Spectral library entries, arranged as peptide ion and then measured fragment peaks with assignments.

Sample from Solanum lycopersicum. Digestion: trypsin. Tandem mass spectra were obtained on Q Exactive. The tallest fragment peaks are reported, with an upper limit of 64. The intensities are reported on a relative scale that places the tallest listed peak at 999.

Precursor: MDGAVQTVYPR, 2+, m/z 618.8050
120.081,37
129.102,184
130.086,41
136.076,447 Imm-Y
147.113,110
173.056,45 int. DG
173.092,79
174.059,89
175.119,314 y1
183.113,105
198.087,36
200.140,49 int. VQ-CO
201.070,121
211.107,43
216.098,78
219.079,157 a2
226.156,39
228.135,238 int. VQ
233.093,94
237.124,40
244.093,311 int. DGA
244.165,143
247.074,257 b2
250.118,44
255.146,199 y2-NH3
272.172,378 y2
278.114,92
304.096,648 b3
304.129,32
311.172,117 int. VQT-H2O
329.128,198
329.182,93 int. VQT
343.162,112 int. DGAV
347.138,207 a4
357.124,50 b4-H2O
375.133,278 b4
403.230,40
411.222,31
418.210,49 y3-NH3
435.234,262 y3
446.209,38
502.298,93
534.304,132 y4
631.345,132
635.351,438 y5
641.315,88
745.404,110 y6-H2O
746.375,527
763.408,999 y6
793.352,105
797.402,49
862.477,708 y7
864.479,31
909.431,261
933.517,97 y8
950.408,32
953.374,156
960.465,79
990.538,430 y9
1010.478,318
1105.564,322 y10
1107.545,105
1124.522,154
1138.464,33
ID confidence: confident

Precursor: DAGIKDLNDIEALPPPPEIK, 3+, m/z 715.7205
120.081,79
126.055,69
129.103,94 y1-H2O
136.076,108
147.113,56 y1
157.133,115 int. AL-CO
159.076,67 a2
175.119,58
185.129,234 int. AL
185.165,89
187.072,81 b2
195.113,56 int. PP
201.087,82 int. EA
201.123,86 int. DL-CO
213.160,75
229.119,59 int. DL
243.134,43 int. IE
244.092,70 b3
244.166,230
249.160,68
260.197,60 y2
284.198,54
300.156,63
314.171,227 int. IEA
329.183,43 a4
340.703,74 y6++
357.177,96 b4
371.193,64
389.229,209 y7++
413.240,43
421.208,53 int. PPPE
449.202,97
471.732,119 b9++
486.291,66 y4
514.275,45
518.264,59 int. PPPPE
528.275,51 b10++
534.293,51 int. PPPEI
583.347,386 y5
586.284,69
593.296,68
645.375,93
649.356,63
680.399,359 y6
692.357,71
755.405,284
759.442,49 y7-H2O
777.450,999 y7
791.429,126
827.426,76 b8
828.413,68
868.490,64
890.518,55
927.509,105
928.501,67
942.453,615 b9
947.514,216
1018.556,193
1055.536,59 b10
1117.623,62
1153.610,85
1184.585,57 b11
1255.611,72 b12
1256.633,59
ID confidence: confident

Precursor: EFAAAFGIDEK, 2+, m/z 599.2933
110.071,99
115.087,116 int. AA-CO
120.081,611 Imm-F
129.102,176 y1-H2O
130.065,22
130.086,97 y1-NH3
136.076,222
141.102,27
143.082,131 int. AA
143.118,95 int. GI-CO
147.113,167 y1
159.092,102
169.097,35
171.113,21 int. GI
175.119,77
183.149,185
186.092,110
191.118,131 int. FA-CO
201.124,21
204.102,63
205.097,34 int. FG
207.113,103
211.145,33
214.119,68 int. AAA
217.081,25 int. DE-CO
219.113,129 int. FA
231.113,500
240.134,70
245.077,72 int. DE
249.123,999 a2
258.145,285 y2-H2O
259.108,218 b2-H2O
276.133,72 int. AFG
276.158,362 y2
277.118,304 b2
286.140,104 int. GID
290.151,72 int. FAA
302.150,239
328.114,26
330.145,687 b3-H2O
347.172,92 int. AAFG
348.154,128 b3
355.163,27
361.185,22 int. FAAA
361.225,27
373.187,149
389.217,25 int. AFGI
391.182,472 y3
401.181,308 b4-H2O
418.209,75
433.208,142 int. FGID
472.219,36 b5-H2O
504.266,128 y4
543.278,36 y5-H2O
561.289,551 y5
690.347,32 y6-H2O
708.356,627 y6
761.382,26 y7-H2O
779.392,515 y7
785.393,69
850.431,343 y8
921.467,379 y9
1028.631,21
1172.544,26
ID confidence: confident